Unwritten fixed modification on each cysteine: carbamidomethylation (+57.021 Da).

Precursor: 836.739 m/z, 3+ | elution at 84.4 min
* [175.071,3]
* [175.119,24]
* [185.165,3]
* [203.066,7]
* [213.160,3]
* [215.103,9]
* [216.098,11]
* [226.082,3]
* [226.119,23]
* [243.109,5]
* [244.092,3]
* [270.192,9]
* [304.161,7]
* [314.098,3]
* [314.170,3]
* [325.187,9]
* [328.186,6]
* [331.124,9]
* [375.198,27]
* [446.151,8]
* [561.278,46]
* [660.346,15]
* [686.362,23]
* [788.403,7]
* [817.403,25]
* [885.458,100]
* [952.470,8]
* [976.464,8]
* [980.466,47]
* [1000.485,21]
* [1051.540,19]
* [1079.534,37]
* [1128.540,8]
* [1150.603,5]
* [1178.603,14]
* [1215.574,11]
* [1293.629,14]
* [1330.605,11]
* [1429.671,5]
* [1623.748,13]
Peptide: RLPFGDMYVVDSQDPQVWAER
How sure: 99%
Monoisotopic mass: 2507.1903 Da; Share of listed intensity explained: 95%; Precursor neutral mass: 2507.195 Da; Residues whose order the peaks leave open: R1-L2, P3-D6
What each peak is: 175.119 is y1 +R | 304.161 is y2 +E | 375.198 is y3 +A | 561.278 is y4 +W | 660.346 is y5 +V | 788.403 is y6 +Q | 885.458 is y7 +P | 1000.485 is y8 +D | 1128.540 is y9 +Q | 1215.574 is y10 +S | 1330.605 is y11 +D | 1429.671 is y12 +V | 270.192 is b2 +RL | 686.362 is b6 | 817.403 is b7 +M | 980.466 is b8 +Y | 1079.534 is b9 +V | 1178.603 is b10 +V | 1293.629 is b11 +D | 1623.748 is b14 +SQD | 952.470 is a8 | 1051.540 is a9 | 1150.603 is a10 | 175.071 is int DS-CO | 203.066 is int DS | 215.103 is int VD | 216.098 is int SQ | 226.119 is int PQ | 244.092 is int QD | 314.170 is int VVD | 325.187 is int PQV | 331.124 is int DSQ | 446.151 is int DSQD

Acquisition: Protein digestion was performed with trypsin. Mass spectrometer used: Q Exactive.